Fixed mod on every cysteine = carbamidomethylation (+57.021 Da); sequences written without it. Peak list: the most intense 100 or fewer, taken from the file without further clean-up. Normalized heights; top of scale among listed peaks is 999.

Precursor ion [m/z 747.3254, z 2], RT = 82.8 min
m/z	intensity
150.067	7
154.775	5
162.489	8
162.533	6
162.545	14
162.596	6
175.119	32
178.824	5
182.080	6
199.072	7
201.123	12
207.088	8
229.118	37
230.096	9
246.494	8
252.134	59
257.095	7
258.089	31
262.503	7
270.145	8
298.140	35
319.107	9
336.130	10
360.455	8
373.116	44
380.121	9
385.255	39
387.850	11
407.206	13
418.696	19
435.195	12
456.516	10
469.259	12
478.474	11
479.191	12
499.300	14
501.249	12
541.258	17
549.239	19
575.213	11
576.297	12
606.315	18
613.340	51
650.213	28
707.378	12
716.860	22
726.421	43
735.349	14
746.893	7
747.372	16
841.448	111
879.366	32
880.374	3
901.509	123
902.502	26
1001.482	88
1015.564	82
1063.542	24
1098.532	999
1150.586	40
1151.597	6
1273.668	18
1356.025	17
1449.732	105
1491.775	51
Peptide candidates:
1. ES[+79.9663]VPCDINNPLR: almost certain
Mods: phosphorylation on S2 | Elemental formula: C58H97N18O24PS | Precursor mass error: -1.3 ppm | Backbone bonds with an ion: 8 of 11 | Precursor neutral mass: 1492.636 Da | Peptide ends: one end was not made by the enzyme
Peak identities: y1 (175.119), b2-H3PO4 (199.072), internal DI-CO (201.123), internal DI (229.118), internal PC-CO (230.096), internal PC (258.089), b3-H3PO4 (298.140), internal PCD (373.116), y3 (385.255), y4 (499.300), y8^2 (501.249), y9-NH3^2 (541.258), y5 (613.340), y6 (726.421), y7 (841.448), y8 (1001.482), y9 (1098.532)

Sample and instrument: The sample is from Carassius carassius. Sample conditions: material: brain; extract: phosphopeptides (TiO2 enrichment). The digesting enzyme was trypsin. For these measurements the instrument was Q Exactive.